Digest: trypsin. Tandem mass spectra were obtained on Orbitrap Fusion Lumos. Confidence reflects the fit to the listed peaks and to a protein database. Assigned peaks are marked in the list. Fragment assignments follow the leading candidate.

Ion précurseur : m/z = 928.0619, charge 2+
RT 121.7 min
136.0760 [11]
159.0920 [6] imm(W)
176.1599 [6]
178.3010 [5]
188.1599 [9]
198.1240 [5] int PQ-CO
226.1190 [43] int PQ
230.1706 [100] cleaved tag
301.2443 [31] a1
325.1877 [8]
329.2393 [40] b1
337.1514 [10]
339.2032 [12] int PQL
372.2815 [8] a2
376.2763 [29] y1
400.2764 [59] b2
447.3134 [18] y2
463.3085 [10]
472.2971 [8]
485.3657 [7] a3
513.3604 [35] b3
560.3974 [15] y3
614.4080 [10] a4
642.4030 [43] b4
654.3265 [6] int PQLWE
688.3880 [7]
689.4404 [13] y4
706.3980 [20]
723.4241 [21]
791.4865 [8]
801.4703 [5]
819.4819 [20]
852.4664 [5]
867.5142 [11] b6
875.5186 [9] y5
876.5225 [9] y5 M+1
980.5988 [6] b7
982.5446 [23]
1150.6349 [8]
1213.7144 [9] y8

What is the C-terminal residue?
That is lysine (K).

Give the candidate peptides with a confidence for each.
1. (+229.16)-VALEPQLWELAK(+229.16) - 99%

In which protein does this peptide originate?
Lysophospholipid acyltransferase LPCAT4 (Lpcat4, Q6NVG1), residues 320 to 331.

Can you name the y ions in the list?
y1, y2, y3, y4, y5 and y8.